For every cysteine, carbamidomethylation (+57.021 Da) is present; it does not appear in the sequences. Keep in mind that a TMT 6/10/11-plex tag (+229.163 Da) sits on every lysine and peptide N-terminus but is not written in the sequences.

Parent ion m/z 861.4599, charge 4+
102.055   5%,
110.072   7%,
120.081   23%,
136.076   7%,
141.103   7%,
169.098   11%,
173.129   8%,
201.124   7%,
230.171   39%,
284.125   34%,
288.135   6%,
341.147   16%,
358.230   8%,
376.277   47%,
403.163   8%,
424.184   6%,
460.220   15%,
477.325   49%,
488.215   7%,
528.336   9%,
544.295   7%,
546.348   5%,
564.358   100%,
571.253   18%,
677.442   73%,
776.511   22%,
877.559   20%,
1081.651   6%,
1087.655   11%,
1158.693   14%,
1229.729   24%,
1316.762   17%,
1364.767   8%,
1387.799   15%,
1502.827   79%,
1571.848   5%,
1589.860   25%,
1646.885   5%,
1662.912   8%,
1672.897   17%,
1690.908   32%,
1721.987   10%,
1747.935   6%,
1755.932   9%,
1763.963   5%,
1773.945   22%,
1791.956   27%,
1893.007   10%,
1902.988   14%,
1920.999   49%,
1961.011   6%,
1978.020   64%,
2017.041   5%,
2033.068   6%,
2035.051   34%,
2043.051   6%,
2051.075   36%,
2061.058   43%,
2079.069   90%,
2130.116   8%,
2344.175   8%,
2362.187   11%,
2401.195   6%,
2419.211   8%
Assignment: QGEVSKAASADSTTEGTPADGFTVLSTK, firm
Mods: only the fixed ones; Elemental formula: C139[13C]12H247N34[15N]3O53; Theoretical neutral mass: 3441.8084 Da; Intensity explained: 88%; Backbone bonds with an ion: 22 of 27; Observed mass: 3441.810 Da; Stretches of unproven order: G2-E3, V4-K6, P18-D20
Ion assignments: 102.055 -> imm(E) | 120.081 -> imm(F) | 141.103 -> internal-PA-28 | 169.098 -> internal-PA | 173.129 -> internal-TV-28 | 201.124 -> internal-TV | 230.171 -> tag ion | 284.125 -> internal-PAD | 341.147 -> internal-PADG | 358.230 -> b1 | 376.277 -> y1 | 477.325 -> y2 | 488.215 -> internal-PADGF | 544.295 -> b3 | 546.348 -> y3-18 | 564.358 -> y3 | 677.442 -> y4 | 776.511 -> y5 | 877.559 -> y6 | 1081.651 -> y8 | 1087.655 -> b6 | 1158.693 -> b7 | 1229.729 -> b8 | 1316.762 -> b9 | 1364.767 -> y11 | 1387.799 -> b10 | 1502.827 -> b11 | 1571.848 -> b12-18 | 1589.860 -> b12 | 1662.912 -> a13 | 1672.897 -> b13-18 | 1690.908 -> b13 | 1763.963 -> a14 | 1773.945 -> b14-18 | 1791.956 -> b14 | 1893.007 -> a15 | 1902.988 -> b15-18 | 1920.999 -> b15 | 1961.011 -> b16-17 | 1978.020 -> b16 | 2051.075 -> a17 | 2061.058 -> b17-18 | 2079.069 -> b17 | 2344.175 -> b20-18 | 2362.187 -> b20 | 2401.195 -> b21-18 | 2419.211 -> b21

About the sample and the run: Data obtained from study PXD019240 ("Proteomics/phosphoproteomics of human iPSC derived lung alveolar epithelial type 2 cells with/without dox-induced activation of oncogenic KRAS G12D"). Sample: Homo sapiens. The sample: strain: iPSC line with NKX2-1 GFP and SFTPC tdTomato reporters; material: iPSC-derived alveolar epithelial type 2 cells; genotype: doxycycline-inducible KRAS G12D in AAVS1; extract: whole proteome; tmt mix: doxycycline vs vehicle. The digesting enzyme was trypsin. MS instrument: Q Exactive HF-X. Multiply charged fragments may be listed at their singly charged m/z, since the data were charge-deconvoluted.